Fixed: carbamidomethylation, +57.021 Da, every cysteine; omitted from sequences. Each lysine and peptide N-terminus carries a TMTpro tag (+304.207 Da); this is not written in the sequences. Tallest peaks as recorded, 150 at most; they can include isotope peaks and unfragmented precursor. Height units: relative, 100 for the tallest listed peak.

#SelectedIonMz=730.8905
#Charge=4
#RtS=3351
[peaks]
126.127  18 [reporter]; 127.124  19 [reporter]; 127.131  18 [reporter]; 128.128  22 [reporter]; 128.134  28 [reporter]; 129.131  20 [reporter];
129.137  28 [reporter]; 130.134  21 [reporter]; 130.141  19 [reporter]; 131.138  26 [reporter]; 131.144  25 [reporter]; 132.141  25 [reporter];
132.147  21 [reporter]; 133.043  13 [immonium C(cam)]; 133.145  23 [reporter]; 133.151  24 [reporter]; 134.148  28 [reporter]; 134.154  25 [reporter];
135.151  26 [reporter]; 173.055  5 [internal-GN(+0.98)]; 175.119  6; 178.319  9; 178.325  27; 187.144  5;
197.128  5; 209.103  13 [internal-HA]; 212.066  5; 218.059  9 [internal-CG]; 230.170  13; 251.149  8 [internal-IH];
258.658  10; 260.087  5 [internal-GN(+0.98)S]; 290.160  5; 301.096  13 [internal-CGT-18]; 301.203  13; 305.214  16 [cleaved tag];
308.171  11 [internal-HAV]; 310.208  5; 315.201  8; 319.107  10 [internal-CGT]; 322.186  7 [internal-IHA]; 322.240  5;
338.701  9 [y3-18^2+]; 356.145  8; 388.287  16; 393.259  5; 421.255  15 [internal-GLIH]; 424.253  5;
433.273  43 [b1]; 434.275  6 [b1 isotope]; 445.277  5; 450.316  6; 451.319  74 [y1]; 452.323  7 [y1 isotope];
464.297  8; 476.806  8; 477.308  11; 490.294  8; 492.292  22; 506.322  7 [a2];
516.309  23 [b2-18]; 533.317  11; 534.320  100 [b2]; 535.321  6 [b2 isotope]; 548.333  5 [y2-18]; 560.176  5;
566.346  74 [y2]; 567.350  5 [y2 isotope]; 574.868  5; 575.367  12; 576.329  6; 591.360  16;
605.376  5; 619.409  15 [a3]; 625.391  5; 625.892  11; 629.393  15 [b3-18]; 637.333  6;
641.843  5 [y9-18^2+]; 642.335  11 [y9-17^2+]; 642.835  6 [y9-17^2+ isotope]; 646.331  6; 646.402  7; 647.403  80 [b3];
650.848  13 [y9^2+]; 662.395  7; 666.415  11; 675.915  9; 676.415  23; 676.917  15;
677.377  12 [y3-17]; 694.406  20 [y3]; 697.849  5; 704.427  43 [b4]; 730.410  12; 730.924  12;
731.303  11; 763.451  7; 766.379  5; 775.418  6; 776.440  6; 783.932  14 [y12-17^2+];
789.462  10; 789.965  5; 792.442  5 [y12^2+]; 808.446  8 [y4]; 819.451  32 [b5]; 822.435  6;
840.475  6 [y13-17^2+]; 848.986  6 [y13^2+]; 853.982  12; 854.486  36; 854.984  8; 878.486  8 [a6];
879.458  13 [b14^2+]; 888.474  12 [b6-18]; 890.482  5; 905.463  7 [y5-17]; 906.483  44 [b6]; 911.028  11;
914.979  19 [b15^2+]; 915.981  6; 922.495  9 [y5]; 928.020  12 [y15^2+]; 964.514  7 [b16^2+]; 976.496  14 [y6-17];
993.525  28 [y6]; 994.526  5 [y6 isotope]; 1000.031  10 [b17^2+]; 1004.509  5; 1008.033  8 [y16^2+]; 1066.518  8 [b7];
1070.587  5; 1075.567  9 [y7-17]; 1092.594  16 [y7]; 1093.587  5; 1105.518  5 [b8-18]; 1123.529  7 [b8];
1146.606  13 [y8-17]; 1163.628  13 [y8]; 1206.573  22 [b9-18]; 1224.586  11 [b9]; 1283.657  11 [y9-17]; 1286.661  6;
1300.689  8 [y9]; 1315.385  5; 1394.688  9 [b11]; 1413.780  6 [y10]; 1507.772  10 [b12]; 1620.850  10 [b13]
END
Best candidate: QTIGN(+0.98)SCGTIGLIHAVANNQDK (confidence 99%)
Precursor mass error: -1.4 ppm
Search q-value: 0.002
Taxon: Homo sapiens
Stretches of unproven order: none

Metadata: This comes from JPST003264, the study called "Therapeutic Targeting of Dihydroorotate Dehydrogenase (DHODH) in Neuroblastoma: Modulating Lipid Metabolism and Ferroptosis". The sample was sourced from Homo sapiens. The sample: strain: SK-N-BE(2)C; material: cells; medium: DMEM with 10% fetal bovine serum; mixed conditions: Regorafenib vs DMSO vehicle, DHODH shRNA knockdown vs LacZ control; fraction: fraction 7. For digestion, trypsin was used. Spectra were recorded on Orbitrap Fusion Lumos using HCD fragmentation.